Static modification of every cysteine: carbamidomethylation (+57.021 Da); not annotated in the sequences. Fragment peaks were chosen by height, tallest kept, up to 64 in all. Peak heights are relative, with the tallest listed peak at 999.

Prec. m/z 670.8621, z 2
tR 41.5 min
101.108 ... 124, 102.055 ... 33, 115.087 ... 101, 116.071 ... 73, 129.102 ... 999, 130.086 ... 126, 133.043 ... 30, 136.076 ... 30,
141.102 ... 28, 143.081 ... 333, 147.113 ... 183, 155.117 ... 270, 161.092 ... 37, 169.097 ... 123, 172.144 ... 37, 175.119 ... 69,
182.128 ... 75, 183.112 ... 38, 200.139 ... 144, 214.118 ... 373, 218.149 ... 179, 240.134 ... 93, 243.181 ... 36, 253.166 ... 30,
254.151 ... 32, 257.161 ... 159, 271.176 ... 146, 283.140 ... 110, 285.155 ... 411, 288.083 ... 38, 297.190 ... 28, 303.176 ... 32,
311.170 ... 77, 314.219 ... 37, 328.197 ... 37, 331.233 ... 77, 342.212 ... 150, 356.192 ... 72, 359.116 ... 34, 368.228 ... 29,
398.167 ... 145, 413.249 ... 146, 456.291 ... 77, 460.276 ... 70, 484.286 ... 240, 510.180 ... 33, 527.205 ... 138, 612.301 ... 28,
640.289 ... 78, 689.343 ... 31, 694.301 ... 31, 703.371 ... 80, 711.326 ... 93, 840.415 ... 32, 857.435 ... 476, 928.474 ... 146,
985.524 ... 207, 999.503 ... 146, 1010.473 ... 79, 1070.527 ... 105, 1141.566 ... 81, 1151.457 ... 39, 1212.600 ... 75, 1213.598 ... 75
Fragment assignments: y1-H2O 129.102; y8 857.435; int(AAAA) 285.155; int(AAA) 214.118; b6 484.286; y1 147.113; y2 218.149; b4 342.212; y9 928.474; b3 271.176; b5 413.249; y10 999.503; int(PAND) 398.167; b2 200.139; int(PANDE) 527.205; y1-NH3 130.086; a1 101.108; int(PAN) 283.140; int(AAP) 240.134; y12 1141.566; b11 1010.473; int(PANDEL) 640.289; int(AAAP) 311.170; y3 331.233; a6 456.291; y13 isotope 1213.598; b2-H2O 182.128; y13 1212.600; y4 460.276; b2-NH3 183.112; a2 172.144; a4 314.219; a3 243.181; int(NDE) 359.116; E immonium 102.055; b3-NH3 254.151; y8-NH3 840.415; y6 689.343; b3-H2O 253.166
Call: KAAAAAPANDELAK
Est. probability: 99%
Competing matches: nothing close
Modifications: none; Precursor error: +0.1 ppm; Backbone bonds with an ion: 11 of 13; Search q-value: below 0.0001; Measured neutral mass: 1339.710 Da

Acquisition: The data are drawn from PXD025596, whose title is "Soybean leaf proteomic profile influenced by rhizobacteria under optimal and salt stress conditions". The sample comes from Glycine max. Sample details: material: leaf; setting: growth chamber, vermiculite; time: 28 days after planting. Digestion protease: trypsin. MS used: Q Exactive HF.